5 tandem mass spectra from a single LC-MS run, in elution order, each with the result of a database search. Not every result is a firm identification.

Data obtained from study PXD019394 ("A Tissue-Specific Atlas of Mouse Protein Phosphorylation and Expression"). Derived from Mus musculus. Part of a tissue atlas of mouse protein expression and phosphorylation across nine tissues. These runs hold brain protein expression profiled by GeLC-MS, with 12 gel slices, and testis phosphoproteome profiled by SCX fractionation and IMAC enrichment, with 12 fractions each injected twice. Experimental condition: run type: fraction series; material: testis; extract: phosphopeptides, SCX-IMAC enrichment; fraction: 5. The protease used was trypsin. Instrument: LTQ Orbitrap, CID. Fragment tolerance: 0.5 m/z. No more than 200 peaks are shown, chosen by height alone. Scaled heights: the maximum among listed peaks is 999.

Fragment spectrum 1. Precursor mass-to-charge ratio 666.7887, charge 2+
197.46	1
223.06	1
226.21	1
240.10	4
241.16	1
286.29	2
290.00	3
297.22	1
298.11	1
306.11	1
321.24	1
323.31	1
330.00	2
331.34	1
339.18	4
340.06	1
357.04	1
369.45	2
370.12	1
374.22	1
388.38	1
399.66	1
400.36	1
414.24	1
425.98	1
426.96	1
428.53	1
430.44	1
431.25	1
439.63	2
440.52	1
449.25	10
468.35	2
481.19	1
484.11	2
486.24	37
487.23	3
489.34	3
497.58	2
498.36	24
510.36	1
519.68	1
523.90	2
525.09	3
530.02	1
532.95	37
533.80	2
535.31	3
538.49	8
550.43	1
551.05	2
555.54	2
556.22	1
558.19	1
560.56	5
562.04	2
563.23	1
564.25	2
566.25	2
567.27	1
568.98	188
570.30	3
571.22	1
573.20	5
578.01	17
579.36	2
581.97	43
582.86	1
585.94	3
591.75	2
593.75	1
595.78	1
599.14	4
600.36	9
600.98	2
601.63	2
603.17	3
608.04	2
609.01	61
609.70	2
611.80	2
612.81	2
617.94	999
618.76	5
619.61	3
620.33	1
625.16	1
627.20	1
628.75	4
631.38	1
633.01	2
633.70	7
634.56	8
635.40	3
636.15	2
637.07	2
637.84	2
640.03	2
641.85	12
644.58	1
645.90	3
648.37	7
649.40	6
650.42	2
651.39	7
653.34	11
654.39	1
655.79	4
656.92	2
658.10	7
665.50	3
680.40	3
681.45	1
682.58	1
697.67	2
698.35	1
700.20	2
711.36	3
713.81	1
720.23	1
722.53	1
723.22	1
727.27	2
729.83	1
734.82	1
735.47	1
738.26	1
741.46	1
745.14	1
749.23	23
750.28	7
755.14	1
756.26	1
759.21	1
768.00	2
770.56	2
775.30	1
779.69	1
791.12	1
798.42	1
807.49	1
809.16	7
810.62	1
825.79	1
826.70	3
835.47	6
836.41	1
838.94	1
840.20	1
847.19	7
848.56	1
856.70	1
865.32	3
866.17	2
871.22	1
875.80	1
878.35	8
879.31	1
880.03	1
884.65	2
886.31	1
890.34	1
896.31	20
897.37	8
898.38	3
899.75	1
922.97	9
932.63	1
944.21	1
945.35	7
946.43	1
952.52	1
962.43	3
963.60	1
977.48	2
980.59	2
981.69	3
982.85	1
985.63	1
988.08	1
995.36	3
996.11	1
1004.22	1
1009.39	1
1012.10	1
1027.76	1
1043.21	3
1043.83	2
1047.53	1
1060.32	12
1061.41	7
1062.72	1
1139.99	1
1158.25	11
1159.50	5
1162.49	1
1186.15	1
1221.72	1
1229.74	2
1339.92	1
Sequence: VAS[Phospho]VSRS[Phospho]PVDR
Match confidence: 90%
Other candidates: none
Share of listed intensity explained: 61% | Backbone bonds with an ion: 3 of 10 | Order not fixed by the main ion series: V1-S3, S5-S7, P8-R11
Assignments: 486.24 (y4), 896.31 (y7), 498.36 (y8 2+), 532.95 (y9-H3PO4 2+), 749.23 (b7-H3PO4), 617.94 (parent-H3PO4 2+), 487.23 (y4 iso1), 750.28 (b7-H3PO4 iso1)

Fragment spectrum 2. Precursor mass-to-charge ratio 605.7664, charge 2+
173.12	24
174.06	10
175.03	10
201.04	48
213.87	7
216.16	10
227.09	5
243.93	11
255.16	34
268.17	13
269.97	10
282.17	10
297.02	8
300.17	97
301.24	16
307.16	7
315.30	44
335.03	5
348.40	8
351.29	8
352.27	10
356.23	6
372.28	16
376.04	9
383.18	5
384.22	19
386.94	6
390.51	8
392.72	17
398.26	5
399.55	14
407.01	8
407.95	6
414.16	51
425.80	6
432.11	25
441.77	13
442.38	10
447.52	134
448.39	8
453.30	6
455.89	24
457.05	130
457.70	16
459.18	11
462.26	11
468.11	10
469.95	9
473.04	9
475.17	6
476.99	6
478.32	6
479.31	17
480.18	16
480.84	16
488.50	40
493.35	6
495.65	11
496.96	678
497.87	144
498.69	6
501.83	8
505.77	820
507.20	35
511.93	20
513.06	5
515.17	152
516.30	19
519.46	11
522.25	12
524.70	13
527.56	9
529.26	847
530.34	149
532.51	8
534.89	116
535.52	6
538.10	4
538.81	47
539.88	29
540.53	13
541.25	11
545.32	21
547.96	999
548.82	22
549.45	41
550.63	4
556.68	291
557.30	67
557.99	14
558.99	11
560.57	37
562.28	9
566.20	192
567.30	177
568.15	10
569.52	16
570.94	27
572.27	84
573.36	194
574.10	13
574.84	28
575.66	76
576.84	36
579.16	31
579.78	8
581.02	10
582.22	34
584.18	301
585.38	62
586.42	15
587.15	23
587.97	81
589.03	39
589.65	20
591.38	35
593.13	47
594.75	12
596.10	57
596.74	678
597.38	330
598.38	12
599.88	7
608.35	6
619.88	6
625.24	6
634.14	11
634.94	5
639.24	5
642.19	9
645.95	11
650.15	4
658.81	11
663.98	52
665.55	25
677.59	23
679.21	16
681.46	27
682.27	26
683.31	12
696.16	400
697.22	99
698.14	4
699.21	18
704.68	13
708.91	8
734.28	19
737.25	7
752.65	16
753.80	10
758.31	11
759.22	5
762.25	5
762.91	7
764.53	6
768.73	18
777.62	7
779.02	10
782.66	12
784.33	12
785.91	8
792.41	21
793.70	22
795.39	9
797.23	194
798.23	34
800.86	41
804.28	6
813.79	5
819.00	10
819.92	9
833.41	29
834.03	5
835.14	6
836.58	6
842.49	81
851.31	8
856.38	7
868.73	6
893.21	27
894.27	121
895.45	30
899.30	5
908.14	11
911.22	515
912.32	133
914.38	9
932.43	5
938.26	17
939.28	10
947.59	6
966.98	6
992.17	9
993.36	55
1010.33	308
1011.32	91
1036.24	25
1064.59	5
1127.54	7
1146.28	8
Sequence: SIVNTS[Phospho]PPC[Carbamidomethyl]R
Match confidence: 99%
Other candidates: none
Share of listed intensity explained: 48% | Backbone bonds with an ion: 7 of 9 | Protein: RNA-binding protein 33 (Rbm33, Q9CXK9) | Protein's organism: Mus musculus | Order not fixed by the main ion series: S1-I2, P8-C9
Assignments: 432.11 (y3), 529.26 (y4), 696.16 (y5), 797.23 (y6), 911.22 (y7), 1010.33 (y8), 505.77 (y8 2+), 201.04 (b2), 300.17 (b3), 515.17 (b5), 1036.24 (b9), 893.21 (y7-H2O), 894.27 (y7-NH3), 993.36 (y8-NH3), 584.18 (b6-H3PO4), 173.12 (a2), 556.68 (parent-H3PO4 2+), 596.74 (parent-H2O 2+), 516.30 (b5 iso1), 530.34 (y4 iso1), 585.38 (b6-H3PO4 iso1), 697.22 (y5 iso1), 798.23 (y6 iso1), 895.45 (y7-NH3 iso1), 1011.32 (y8 iso1)

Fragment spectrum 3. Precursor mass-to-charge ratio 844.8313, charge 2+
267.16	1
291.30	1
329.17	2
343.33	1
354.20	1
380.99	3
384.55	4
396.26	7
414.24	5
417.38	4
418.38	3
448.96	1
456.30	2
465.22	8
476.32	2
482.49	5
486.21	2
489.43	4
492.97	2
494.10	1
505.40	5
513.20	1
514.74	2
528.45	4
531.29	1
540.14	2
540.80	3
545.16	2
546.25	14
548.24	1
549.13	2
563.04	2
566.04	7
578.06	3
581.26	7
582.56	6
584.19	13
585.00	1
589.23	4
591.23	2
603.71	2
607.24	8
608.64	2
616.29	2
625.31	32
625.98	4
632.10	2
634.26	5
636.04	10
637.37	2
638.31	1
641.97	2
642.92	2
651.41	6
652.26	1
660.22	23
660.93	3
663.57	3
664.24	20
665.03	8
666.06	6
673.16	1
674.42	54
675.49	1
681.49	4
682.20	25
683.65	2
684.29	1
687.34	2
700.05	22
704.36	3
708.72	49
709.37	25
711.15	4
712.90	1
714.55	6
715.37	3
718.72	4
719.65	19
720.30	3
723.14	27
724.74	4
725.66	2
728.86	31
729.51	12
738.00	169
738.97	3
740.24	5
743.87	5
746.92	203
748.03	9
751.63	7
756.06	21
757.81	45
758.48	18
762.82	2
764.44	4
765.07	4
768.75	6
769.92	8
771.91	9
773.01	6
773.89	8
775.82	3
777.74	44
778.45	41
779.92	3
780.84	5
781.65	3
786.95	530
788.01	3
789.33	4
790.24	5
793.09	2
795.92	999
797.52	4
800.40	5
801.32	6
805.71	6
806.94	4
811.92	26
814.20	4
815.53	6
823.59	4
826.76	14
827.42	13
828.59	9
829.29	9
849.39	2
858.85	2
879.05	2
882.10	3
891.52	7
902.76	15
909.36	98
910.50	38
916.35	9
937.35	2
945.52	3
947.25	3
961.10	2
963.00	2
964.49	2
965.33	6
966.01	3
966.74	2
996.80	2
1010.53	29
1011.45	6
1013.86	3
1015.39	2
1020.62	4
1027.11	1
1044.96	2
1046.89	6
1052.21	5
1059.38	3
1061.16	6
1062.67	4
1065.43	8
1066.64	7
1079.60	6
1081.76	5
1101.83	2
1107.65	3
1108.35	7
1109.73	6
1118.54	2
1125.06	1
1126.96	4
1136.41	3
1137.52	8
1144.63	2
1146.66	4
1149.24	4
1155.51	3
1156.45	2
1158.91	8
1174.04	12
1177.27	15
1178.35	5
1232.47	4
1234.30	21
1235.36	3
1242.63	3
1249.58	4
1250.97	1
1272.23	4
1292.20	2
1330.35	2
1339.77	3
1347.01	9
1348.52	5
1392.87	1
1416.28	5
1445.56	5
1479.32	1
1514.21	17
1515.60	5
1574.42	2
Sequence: SSS[Phospho]LGS[Phospho]TPHEELER
Match confidence: 60%
Other candidates: SSS[Phospho]LGST[Phospho]PHEELER (20%); S[Phospho]SSLGS[Phospho]TPHEELER (10%)
The peaks do not settle the modification site.
Protein: Eukaryotic translation initiation factor 4E transporter (Eif4enif1, Q9EST3) | Protein's organism: Mus musculus
Assignments (top candidate): 909.36 (y7), 1010.53 (y8), 1234.30 (y10), 674.42 (y11 2+), 625.31 (y11-H3PO4 2+), 682.20 (b7-H3PO4), 795.92 (parent-H3PO4 2+), 910.50 (y7 iso1), 1011.45 (y8 iso1), 1235.36 (y10 iso1)

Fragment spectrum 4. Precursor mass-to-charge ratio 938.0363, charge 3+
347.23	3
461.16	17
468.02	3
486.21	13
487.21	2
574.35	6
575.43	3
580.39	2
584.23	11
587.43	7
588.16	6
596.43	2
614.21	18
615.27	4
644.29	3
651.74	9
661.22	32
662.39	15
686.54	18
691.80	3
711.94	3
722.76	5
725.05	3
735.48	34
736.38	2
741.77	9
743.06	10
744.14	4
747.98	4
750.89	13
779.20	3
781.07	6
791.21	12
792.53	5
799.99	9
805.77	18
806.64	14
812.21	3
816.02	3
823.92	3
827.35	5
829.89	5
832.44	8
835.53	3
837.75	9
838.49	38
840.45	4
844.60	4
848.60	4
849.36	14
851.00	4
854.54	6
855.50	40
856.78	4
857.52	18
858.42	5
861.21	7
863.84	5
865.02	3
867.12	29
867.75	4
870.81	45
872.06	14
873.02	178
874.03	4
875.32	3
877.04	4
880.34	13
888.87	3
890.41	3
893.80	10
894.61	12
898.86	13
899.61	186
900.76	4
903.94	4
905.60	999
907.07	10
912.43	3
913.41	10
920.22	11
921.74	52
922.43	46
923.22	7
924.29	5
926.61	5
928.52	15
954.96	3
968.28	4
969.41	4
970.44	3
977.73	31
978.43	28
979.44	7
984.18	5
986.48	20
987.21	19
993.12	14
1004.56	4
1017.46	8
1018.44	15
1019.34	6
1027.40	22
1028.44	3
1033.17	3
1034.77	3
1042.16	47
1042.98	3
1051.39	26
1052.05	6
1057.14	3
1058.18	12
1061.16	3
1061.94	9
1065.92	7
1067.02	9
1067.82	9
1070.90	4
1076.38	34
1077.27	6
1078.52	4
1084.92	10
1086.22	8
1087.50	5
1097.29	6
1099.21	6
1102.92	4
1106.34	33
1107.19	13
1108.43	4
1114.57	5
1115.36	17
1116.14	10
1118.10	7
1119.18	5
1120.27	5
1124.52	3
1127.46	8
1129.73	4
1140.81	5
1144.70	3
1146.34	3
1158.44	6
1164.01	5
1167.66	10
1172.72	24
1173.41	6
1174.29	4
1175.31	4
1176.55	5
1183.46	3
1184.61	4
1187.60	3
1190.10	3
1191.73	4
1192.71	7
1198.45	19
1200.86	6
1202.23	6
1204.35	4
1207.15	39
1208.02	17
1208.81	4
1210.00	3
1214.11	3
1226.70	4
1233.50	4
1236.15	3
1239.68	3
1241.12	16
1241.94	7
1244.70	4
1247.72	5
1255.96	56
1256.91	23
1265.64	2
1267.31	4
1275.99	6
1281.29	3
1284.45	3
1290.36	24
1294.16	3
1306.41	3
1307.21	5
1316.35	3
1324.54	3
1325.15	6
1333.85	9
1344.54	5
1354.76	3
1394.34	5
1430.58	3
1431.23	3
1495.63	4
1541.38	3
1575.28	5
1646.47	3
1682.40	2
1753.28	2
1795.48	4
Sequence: SDVS[Phospho]DQEEDEES[Phospho]ERC[Carbamidomethyl]PVSINLSK
Match confidence: 90%
Other candidates: S[Phospho]DVSDQEEDEES[Phospho]ERC[Carbamidomethyl]PVSINLSK (10%)
The peaks do not settle the modification site.
Share of listed intensity explained: 52% | Backbone bonds with an ion: 8 of 22 | Protein: Pericentriolar material 1 protein (Pcm1, Q9R0L6) | Protein's organism: Mus musculus | Order not fixed by the main ion series: S1-D2, D5-Q6, D9-E11, S12-V17, S18-L21, S22-K23
Assignments (top candidate): 661.22 (y6), 735.48 (y12 2+), 921.74 (y15 2+), 1051.39 (y17 2+), 1172.72 (y19 2+), 1255.96 (y20 2+), 870.81 (y21 3+), 1076.38 (b17 2+), 1290.36 (b21 2+), 855.50 (y14-H2O 2+), 873.02 (y15-H3PO4 2+), 1042.16 (y17-H2O 2+), 1207.15 (y20-H3PO4 2+), 1027.40 (b17-H3PO4 2+), 905.60 (parent-H3PO4 3+), 662.39 (y6 iso1)

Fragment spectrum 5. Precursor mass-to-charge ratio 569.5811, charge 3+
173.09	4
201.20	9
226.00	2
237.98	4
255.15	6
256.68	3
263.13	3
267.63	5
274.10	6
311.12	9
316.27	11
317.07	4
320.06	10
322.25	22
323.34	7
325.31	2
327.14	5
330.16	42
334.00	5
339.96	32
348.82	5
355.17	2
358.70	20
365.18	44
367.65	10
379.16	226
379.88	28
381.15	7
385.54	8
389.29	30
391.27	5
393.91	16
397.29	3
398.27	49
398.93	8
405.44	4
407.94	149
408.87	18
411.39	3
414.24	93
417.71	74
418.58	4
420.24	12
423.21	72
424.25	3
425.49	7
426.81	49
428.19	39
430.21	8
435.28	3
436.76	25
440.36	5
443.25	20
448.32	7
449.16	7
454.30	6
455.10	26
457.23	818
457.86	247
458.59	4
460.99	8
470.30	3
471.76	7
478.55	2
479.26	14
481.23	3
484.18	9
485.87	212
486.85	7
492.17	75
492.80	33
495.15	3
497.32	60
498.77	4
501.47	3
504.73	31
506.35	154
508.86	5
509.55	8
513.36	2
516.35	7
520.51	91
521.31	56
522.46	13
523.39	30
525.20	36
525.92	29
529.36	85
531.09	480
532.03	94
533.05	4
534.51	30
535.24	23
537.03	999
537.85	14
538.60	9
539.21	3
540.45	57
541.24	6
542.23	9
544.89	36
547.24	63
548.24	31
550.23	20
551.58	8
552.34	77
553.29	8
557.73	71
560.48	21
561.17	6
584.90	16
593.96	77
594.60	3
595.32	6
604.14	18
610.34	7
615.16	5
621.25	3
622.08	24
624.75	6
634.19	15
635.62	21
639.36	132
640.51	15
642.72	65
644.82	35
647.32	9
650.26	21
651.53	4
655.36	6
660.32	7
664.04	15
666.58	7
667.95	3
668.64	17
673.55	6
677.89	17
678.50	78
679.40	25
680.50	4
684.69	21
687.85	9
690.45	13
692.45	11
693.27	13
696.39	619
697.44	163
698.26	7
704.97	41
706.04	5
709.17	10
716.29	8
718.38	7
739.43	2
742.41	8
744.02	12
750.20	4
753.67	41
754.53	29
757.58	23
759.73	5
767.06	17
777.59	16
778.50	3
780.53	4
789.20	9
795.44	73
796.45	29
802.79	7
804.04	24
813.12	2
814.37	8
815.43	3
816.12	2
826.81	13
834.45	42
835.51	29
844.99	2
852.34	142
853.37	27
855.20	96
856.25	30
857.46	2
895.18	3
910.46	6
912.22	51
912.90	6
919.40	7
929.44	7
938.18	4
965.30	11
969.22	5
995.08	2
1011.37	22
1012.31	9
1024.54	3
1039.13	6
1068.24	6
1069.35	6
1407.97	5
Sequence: GRS[Phospho]PS[Phospho]PLGVGSETFR
Match confidence: 99%
Other candidates: none
Share of listed intensity explained: 48% | Backbone bonds with an ion: 7 of 14 | Protein: Microtubule cross-linking factor 1 (Mtcl1, Q3UHU5) | Protein's organism: Mus musculus | Order not fixed by the main ion series: G1-L7, F14-R15
Assignments: 322.25 (y2), 423.21 (y3), 552.34 (y4), 639.36 (y5), 696.39 (y6), 795.44 (y7), 398.27 (y7 2+), 852.34 (y8), 426.81 (y8 2+), 855.20 (b7), 428.19 (b7 2+), 1011.37 (b9), 506.35 (b9 2+), 642.72 (b12 2+), 834.45 (y8-H2O), 547.24 (b5-H3PO4), 379.16 (b7-H3PO4 2+), 407.94 (b8-H3PO4 2+), 485.87 (b10-H3PO4 2+), 529.36 (b11-H3PO4 2+), 593.96 (b12-H3PO4 2+), 537.03 (parent-H3PO4 3+), 424.25 (y3 iso1), 548.24 (b5-H3PO4 iso1), 553.29 (y4 iso1), 640.51 (y5 iso1), 697.44 (y6 iso1), 796.45 (y7 iso1), 835.51 (y8-H2O iso1), 853.37 (y8 iso1), 856.25 (b7 iso1), 1012.31 (b9 iso1)